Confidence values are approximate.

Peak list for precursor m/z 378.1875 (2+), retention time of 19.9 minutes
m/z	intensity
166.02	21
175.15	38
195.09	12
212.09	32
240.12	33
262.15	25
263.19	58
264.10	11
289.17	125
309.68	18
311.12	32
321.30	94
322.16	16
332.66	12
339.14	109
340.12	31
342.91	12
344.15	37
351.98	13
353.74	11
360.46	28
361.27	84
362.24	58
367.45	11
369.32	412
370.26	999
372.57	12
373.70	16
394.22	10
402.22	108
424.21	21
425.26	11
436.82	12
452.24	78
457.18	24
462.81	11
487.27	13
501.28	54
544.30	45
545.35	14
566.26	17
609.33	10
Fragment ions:
  344.15 y3
  457.18 y4
  544.30 y5
  321.30 y6++
  212.09 b2
  369.32 parent-H2O++
  545.35 y5 iso1
Best hit: NPSISTH
Match probability: 0.65
Other possibilities: other, 0.35
Precursor neutral mass: 754.360 Da

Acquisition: Organism(s): Escherichia coli. Recorded for this sample: method: C18 nanoLC, Orbitrap Fusion Lumos, positive mode, DDA CID. The digestion used trypsin. Note that fragmentation was by CID. Fragment tolerance: 0.5 m/z.